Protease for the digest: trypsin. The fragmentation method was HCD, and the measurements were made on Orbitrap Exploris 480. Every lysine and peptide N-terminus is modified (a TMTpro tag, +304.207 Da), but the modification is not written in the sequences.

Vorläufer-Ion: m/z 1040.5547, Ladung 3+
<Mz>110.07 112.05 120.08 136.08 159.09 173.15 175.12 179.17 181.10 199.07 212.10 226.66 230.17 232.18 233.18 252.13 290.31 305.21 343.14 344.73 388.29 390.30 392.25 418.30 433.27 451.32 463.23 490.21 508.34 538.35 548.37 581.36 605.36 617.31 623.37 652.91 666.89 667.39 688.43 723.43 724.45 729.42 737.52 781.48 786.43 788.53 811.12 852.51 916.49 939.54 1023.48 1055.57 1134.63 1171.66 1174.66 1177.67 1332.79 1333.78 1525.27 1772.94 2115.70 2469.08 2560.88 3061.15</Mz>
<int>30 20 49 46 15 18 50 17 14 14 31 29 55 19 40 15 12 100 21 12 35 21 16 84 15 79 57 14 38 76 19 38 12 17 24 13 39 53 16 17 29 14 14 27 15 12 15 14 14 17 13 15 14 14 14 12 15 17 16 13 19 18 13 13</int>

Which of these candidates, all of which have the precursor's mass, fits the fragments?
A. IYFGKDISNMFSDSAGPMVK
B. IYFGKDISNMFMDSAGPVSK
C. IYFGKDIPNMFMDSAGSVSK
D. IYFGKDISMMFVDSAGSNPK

Which one? C, IYFGKDIPNMFMDSAGSVSK. Match counts for b and y ions: 6 for A, 7 for B, 11 for C and 7 for D.

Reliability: 99%
Matched peaks: imm(F) = 120.08, imm(Y) = 136.08, intact tag = 305.21, internal PNM = 343.14, a1 = 390.30, b1 = 418.30, y1 = 451.32, internal PNMF = 490.21, y2 = 538.35, b2 = 581.36, internal GKD = 605.36, b6^2 = 666.89, b6^2 isotope = 667.39, b7^2 = 723.43, y4 = 724.45, y5 = 781.48, y6 = 852.51, y7 = 939.54, b6 = 1332.79, b6 isotope = 1333.78